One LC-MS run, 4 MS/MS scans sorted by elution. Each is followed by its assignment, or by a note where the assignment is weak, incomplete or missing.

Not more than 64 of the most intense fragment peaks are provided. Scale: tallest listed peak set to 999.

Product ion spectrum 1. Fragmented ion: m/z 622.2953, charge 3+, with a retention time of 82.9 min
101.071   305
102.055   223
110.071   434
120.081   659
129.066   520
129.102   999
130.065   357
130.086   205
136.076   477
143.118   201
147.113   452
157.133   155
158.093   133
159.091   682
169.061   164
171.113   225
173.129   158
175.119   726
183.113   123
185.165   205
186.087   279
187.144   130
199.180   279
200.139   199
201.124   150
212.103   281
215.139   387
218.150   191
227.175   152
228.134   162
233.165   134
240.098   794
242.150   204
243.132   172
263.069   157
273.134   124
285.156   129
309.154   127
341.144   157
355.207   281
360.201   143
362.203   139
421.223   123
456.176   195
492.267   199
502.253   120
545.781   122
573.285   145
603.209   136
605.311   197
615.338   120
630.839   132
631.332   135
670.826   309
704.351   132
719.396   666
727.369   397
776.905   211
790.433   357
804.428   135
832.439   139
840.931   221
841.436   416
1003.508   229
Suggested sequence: Q(deam)QTDMAVNWAGGLHHAK, probability 0.45; else QQ(deam)TDMAVNWAGGLHHAK, probability 0.40; else QQTDMAVNWAGGLHHAK picked at isotope +1, probability 0.10; else QQTDMAVN(deam)WAGGLHHAK, probability 0.05
Precursor neutral mass: 1863.864 Da
Fragment ions (first sequence): 129.102: y1-18; 240.098: b2-18; 159.091: imm. W; 719.396: y7; 147.113: y1; 110.071: imm. H; 790.433: y8; 101.071: imm. Q; 355.207: y3; 186.087: internal-AGG; 102.055: a1; 130.086: y1-17; 492.267: y4; 200.139: y2-18; 456.176: b4-18; 218.150: y2; 228.134: internal-GGL; 341.144: b3-18; 201.124: y2-17; 360.201: y7^2+; 630.839: y12^2+; 285.156: internal-AVN; 545.781: y10^2+

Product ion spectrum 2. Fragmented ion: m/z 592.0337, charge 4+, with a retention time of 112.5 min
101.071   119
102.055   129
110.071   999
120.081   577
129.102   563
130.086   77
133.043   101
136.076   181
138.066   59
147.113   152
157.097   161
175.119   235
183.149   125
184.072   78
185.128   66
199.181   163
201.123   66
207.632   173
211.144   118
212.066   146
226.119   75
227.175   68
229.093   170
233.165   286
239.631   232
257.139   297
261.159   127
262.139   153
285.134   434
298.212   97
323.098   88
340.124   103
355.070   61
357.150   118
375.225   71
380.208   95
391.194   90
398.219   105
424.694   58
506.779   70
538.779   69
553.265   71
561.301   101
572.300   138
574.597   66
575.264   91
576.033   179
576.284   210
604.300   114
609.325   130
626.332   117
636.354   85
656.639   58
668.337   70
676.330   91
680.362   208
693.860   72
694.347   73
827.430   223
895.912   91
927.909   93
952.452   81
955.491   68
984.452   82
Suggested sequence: HFILDEC(cam)DKMLEQLDM(ox)RR, probability 0.98
PTMs: carbamidomethylation on C7 and oxidation on M16 | Error: +1.4 ppm | Share of listed intensity explained: 50% | Backbone bonds with an ion: 8 of 17 | Precursor neutral mass: 2364.106 Da
Fragment ions: 110.071: imm. H; 120.081: imm. F; 285.134: b2; 257.139: a2; 175.119: y1; 239.631: y3^2+; 576.284: parent-64^4+ 13C; 576.033: parent-64^4+; 207.632: y3-64^2+; 572.300: y9-64^2+; 102.055: imm. E; 101.071: imm. Q; 626.332: b5; 604.300: y9^2+; 398.219: b3; 133.043: imm. C(cam); 380.208: b3-18; 927.909: y14^2+; 895.912: y14-64^2+; 984.452: y15^2+; 952.452: y15-64^2+; 506.779: y8-64^2+; 538.779: y8^2+; 656.639: y15^3+

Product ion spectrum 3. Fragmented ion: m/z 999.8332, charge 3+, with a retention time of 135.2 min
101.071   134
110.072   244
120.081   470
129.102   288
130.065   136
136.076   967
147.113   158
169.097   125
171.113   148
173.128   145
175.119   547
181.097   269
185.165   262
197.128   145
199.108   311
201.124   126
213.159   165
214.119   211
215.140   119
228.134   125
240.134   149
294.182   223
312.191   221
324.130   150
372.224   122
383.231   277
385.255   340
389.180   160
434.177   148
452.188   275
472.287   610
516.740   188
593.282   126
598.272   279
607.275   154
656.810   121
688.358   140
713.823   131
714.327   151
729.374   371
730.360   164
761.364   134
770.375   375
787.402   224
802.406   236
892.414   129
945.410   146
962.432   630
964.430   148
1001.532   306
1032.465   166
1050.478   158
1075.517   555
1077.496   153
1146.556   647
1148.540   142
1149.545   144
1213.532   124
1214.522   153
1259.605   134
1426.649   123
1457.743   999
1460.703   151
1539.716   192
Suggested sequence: ADHQPLTEASYVNLPTIALC(cam)NTDSPLR picked at isotope +1, probability 0.90
PTMs: carbamidomethylation on C20 | Share of listed intensity explained: 71% | Backbone bonds with an ion: 16 of 26 | Precursor neutral mass: 2996.478 Da (M+1 peak)
Fragment ions: 1457.743: y13; 136.076: imm. Y; 1146.556: y10; 962.432: y8; 472.287: y4; 1075.517: y9; 175.119: y1; 770.375: b14^2+; 729.374: y13^2+; 385.255: y3; 199.108: internal-PT; 598.272: b11-18^2+; 452.188: b4; 181.097: internal-PT-18; 110.072: imm. H; 802.406: y7; 294.182: internal-PLT-18; 312.191: internal-PLT; 214.119: internal-VN; 516.740: b10-18^2+; 1032.465: b10-18; 1050.478: b10; 607.275: b11^2+; 714.327: b13^2+ 13C; 324.130: b3; 434.177: b4-18; 171.113: internal-PT-28; 945.410: y8-17; 197.128: internal-LT-18; 688.358: y6; 101.071: imm. Q; 761.364: b14-18^2+; 713.823: b13^2+; 892.414: b8; 228.134: y4-17^2+; 1213.532: b11; 1426.649: b13; 656.810: b12^2+; 215.140: internal-LT

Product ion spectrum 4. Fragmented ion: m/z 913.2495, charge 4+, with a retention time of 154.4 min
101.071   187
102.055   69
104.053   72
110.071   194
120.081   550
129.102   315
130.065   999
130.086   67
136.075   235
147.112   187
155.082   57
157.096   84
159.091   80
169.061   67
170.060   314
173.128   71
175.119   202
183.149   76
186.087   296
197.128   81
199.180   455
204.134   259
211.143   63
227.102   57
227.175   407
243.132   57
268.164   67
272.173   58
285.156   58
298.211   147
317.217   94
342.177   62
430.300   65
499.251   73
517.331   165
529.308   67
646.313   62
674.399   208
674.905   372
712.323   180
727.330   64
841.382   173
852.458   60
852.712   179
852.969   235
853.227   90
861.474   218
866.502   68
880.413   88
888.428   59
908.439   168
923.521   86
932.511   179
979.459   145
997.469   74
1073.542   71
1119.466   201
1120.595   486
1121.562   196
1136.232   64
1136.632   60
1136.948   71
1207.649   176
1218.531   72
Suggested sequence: LIAPVAEEEATVPNNKITVVGVGQVGMAC(cam)AISILGK picked at isotope +1, probability 0.80
Precursor neutral mass: 3648.969 Da (M+1 peak)
Fragment ions: 1120.595: y11; 199.180: a2; 227.175: b2; 129.102: y1-18; 204.134: y2; 861.474: y8; 147.112: y1; 101.071: imm. Q; 932.511: y9; 517.331: y5; 298.211: b3; 317.217: y3; 104.053: imm. M; 102.055: imm. E; 130.086: y1-17; 268.164: internal-APV; 430.300: y4; 342.177: internal-GVGQ; 285.156: internal-VGQ

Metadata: Sampled organism(s): Homo sapiens. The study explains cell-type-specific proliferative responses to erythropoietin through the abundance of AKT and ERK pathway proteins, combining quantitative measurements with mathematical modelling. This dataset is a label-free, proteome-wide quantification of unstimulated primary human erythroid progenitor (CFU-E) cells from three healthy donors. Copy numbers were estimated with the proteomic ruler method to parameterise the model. Sample conditions: strain: primary erythroid progenitor (CFU-E) cells; material: whole cell lysate; clinical group: healthy donor; treatment: unstimulated, growth factor deprived; method: label-free LC-MS/MS, Q Exactive. The protein sample was treated with trypsin for digestion. Fragmentation used: HCD.